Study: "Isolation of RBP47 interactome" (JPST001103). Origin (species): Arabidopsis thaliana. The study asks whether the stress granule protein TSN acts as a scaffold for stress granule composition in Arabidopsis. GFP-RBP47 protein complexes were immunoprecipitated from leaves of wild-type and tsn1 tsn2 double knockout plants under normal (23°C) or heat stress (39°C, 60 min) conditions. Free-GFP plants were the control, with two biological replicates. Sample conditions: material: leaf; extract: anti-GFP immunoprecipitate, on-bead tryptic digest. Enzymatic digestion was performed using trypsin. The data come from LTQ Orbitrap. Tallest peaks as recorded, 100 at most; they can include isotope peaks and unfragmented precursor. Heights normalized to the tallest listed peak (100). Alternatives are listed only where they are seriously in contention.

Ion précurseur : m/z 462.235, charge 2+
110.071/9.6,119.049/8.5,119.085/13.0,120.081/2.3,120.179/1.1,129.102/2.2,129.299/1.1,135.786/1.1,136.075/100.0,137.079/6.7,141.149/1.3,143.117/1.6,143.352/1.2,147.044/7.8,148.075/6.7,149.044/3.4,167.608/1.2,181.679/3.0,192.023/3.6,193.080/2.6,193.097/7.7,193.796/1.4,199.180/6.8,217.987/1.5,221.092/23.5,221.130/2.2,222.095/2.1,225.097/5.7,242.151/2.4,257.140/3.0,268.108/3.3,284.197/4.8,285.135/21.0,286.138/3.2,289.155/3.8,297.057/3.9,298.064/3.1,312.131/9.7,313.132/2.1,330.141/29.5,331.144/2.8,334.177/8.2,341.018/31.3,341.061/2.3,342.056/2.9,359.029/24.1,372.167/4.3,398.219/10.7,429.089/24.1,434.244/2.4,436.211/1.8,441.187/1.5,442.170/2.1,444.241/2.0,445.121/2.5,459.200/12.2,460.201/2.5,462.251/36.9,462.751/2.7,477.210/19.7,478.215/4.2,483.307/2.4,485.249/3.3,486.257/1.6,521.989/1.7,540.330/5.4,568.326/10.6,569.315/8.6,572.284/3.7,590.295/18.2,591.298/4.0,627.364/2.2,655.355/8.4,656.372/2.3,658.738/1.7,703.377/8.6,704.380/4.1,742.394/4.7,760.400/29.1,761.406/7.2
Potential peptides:
- YGLIFHSS (confidence 0.99)
Modifications: none; Calculated mass: 922.4549 Da; Explained intensity: 59%; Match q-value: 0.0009; Precursor neutral mass: 922.455 Da; Peptide ends: one end was not made by the enzyme; Residues the ladder does not order: none
Matched peaks: 110.071 is Imm-H, 120.081 is Imm-F, 136.075 is Imm-Y, 137.079 is Imm-Y 13C, 193.080 is y(2), 193.097 is a(2), 221.092 is b(2), 222.095 is b(2) 13C, 225.097 is HS internal, 257.140 is FH-CO internal, 284.197 is GLI internal, 285.135 is FH internal, 286.138 is FH internal 13C, 312.131 is y(3)-H2O, 313.132 is y(3)-H2O 13C, 330.141 is y(3), 331.144 is y(3) 13C, 334.177 is b(3), 372.167 is FHS internal, 398.219 is IFH internal, 459.200 is y(4)-H2O, 460.201 is y(4)-H2O 13C, 477.210 is y(4), 478.215 is y(4) 13C, 485.249 is IFHS internal, 486.257 is IFHS internal 13C, 572.284 is y(5)-H2O, 590.295 is y(5), 591.298 is y(5) 13C, 703.377 is y(6), 704.380 is y(6) 13C, 742.394 is y(7)-H2O, 760.400 is y(7), 761.406 is y(7) 13C